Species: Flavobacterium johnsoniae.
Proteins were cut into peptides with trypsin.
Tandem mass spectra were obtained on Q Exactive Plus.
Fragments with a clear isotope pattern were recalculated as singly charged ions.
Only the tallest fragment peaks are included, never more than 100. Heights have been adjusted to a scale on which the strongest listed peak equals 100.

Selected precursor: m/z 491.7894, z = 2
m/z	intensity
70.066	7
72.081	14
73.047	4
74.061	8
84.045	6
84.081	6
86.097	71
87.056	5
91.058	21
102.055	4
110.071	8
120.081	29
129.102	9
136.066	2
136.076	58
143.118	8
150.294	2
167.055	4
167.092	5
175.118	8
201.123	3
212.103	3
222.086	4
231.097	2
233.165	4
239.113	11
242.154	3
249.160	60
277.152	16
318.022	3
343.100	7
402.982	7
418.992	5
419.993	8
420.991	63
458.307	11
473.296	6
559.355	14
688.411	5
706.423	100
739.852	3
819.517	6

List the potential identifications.
1. YIFTGIIR (0.99)

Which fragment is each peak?
74.061 imm(T); 86.097 imm(L/I); 120.081 imm(F); 136.076 imm(Y); 175.118 y(1); 249.160 a(2); 277.152 b(2); 458.307 y(4); 559.355 y(5); 688.411 y(6)-H2O; 706.423 y(6)

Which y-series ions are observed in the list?
y1, y4, y5 and y6.

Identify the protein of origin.
TonB-linked outer membrane protein, SusC/RagA family (SAMN05444388_101374, A0A1M5GE35), residues 604 to 611.